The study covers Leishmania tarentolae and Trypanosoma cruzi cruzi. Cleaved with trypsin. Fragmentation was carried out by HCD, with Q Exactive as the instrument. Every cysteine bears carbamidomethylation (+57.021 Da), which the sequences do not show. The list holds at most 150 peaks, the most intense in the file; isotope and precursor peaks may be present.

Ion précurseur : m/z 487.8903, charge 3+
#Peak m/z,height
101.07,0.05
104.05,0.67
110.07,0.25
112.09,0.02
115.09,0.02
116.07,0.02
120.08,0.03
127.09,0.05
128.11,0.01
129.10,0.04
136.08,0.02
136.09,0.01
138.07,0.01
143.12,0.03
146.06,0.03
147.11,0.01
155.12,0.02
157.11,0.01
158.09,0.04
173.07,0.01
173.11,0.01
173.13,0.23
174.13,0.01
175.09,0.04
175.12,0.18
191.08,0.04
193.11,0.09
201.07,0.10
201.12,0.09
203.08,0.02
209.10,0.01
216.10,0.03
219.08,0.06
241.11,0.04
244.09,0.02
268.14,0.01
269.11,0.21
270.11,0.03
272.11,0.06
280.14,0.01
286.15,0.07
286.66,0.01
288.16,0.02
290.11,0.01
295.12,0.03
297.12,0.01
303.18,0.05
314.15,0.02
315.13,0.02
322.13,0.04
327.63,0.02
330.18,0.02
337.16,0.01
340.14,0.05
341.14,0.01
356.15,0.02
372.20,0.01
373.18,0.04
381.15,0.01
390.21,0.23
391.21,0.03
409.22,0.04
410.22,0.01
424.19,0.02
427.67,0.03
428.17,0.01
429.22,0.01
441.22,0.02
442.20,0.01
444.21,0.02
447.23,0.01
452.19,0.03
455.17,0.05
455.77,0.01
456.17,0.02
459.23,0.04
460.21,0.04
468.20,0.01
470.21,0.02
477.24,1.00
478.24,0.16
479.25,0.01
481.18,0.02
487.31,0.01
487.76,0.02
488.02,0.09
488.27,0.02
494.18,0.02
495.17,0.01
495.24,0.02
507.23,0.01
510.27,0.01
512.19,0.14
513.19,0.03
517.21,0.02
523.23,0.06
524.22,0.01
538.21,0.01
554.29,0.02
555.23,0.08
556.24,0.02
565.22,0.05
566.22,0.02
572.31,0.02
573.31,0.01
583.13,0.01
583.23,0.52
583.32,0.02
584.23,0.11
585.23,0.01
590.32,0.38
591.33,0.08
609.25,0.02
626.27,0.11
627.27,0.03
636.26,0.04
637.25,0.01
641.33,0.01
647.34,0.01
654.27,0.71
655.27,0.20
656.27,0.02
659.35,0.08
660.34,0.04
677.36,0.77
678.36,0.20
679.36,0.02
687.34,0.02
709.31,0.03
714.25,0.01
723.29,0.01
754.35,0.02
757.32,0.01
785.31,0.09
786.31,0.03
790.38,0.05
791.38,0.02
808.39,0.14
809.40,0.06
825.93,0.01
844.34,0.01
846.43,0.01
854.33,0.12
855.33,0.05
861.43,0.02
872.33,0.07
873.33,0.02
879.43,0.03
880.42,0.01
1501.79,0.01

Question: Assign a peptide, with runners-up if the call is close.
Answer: HMADGAAMSLSSQR
Match probability: 99%

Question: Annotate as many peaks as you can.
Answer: y4 (477.24), y6 (677.36), b7 (654.27), Imm-M (104.05), b6 (583.23), y5 (590.32), Imm-H (110.07), internal SL-28 (173.13), y3 (390.21), b2 (269.11), y6 13C (678.36), b7 13C (655.27), y1 (175.12), y4 13C (478.24), y7 (808.39), b5 (512.19), b9-18 (854.33), a7 (626.27), b6 13C (584.23), internal MS-18 (201.07), internal SL (201.12), b8 (785.31), y5 13C (591.33), y6-18 (659.35), a6 (555.23), b9 (872.33), y2-17 (286.15), internal AMS-18 (272.11), y7 13C (809.40), internal MS (219.08), b4 (455.17), b6-18 (565.22), Imm-Q (101.07), b9-18 13C (855.33), b3 (340.14), y7-18 (790.38), y2 (303.18), a2 (241.11), internal MA-28 (175.09), b3-18 (322.13), y1-17 (158.09), y4-17 (460.21), y4-18 (459.23), internal MS-28 (191.08), y3-17 (373.18), internal SQ (216.10), y3 13C (391.21), b5 13C (513.19), a7 13C (627.27), y8 (879.43), b9-18^2+ (427.67), b8 13C (786.31), b2 13C (270.11), b5-18 (494.18), y5-18 (572.31), y6-18^2+ (330.18), internal ADGA (315.13), b9 13C (873.33), a6 13C (556.24), Imm-R-17 (112.09), b7 13C2 (656.27), b7^2+ (327.63), internal MA (203.08), b6-18 13C (566.22), internal SLS (288.16), internal ADG (244.09), b4 13C (456.17), y8-18 (861.43), y6 13C2 (679.36), y13^3+ (442.20), internal AMS (290.11), b9-18^2+ 13C (428.17), internal SL-28 13C (174.13), a9 (844.34), y3-18 (372.20), b3 13C (341.14), y5-18^2+ (286.66), y1-18 (157.11)